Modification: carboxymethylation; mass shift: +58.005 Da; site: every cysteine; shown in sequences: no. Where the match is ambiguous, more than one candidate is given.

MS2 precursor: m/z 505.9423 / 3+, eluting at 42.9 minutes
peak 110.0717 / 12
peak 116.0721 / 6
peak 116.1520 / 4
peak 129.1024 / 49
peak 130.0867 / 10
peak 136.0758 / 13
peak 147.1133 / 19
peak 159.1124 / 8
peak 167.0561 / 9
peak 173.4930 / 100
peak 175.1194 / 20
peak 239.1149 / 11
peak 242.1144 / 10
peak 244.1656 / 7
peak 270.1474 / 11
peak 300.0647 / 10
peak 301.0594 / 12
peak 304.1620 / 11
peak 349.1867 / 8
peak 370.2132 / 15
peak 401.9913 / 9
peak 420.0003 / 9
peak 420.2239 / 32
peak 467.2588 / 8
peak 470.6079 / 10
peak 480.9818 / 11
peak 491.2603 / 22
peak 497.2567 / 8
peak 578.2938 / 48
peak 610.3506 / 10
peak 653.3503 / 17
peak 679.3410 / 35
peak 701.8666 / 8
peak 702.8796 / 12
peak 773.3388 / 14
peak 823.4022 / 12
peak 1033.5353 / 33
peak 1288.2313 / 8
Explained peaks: 175.1194 is y1 +R, 349.1867 is y3 +SS, 420.2239 is y4 +A, 491.2603 is y5 +A, 578.2938 is y6 +S, 679.3410 is y7 +T, 1033.5353 is y11, 653.3503 is y14++ +GSK, 701.8666 is y15++ +P, 242.1144 is internal-PGS, 370.2132 is internal-PGSK
Proposed sequence: LPGSKPASVTSAASSR
Chance of being right: 99%
Not ruled out: n/a
Modified residues: none | Bonds covered: 9 of 15 | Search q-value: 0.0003 | Taxon: Homo sapiens | Neutral mass: 1514.805 Da | Order taken from the database: G3-K5, P6-V9

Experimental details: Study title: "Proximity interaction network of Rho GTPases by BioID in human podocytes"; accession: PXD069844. Species sampled: Homo sapiens. The sample: material: immortalized podocytes, streptavidin pulldown; treatment: BioID bait Rac1; genotype: wild type. Protein cleavage by trypsin. Recorded on Orbitrap Fusion.